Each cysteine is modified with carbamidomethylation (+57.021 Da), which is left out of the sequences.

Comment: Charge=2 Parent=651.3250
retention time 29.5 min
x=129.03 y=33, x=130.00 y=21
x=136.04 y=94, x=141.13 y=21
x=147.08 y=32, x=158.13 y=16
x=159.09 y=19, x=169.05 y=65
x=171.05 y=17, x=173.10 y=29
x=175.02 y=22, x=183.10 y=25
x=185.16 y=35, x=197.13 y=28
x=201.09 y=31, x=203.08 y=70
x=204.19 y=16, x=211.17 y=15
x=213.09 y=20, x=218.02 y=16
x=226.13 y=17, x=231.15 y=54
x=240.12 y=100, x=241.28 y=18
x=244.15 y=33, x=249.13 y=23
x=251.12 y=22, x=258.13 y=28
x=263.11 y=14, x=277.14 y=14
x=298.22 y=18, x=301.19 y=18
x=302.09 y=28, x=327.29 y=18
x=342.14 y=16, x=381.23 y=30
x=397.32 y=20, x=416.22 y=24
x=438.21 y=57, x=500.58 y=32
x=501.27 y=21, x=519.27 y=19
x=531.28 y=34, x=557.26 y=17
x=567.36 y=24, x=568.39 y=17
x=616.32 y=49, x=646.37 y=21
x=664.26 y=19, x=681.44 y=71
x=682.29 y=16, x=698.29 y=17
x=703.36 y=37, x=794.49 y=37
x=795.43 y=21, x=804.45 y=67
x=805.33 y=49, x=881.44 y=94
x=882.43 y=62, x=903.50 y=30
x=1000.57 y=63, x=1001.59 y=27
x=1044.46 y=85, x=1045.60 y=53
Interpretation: GSIYSINEGYAK (0.99)
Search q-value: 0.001
Fragment annotation: y1 (147.08), y2 (218.02), y3 (381.23), y4 (438.21), y5 (567.36), y6 (681.44), y7 (794.49), y8 (881.44), y9 (1044.46), b3 (258.13), y1-H2O (129.03), y6-NH3 (664.26), b3-H2O (240.12), imm(Y) (136.04), y6 isotope (682.29), y7 isotope (795.43), y8 isotope (882.43), y9 isotope (1045.60)

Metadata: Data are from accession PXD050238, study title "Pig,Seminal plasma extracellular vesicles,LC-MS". The sample was taken from Sus scrofa domesticus. Recorded for this sample: strain: Yorkshire; material: seminal plasma extracellular vesicles; extract: ultracentrifugation-isolated vesicles, urea lysis, FASP trypsin digest. Enzyme: trypsin. Instrument used: Orbitrap Fusion. Fragmentation used: HCD. MS2 resolution: low (0.5 m/z tolerance).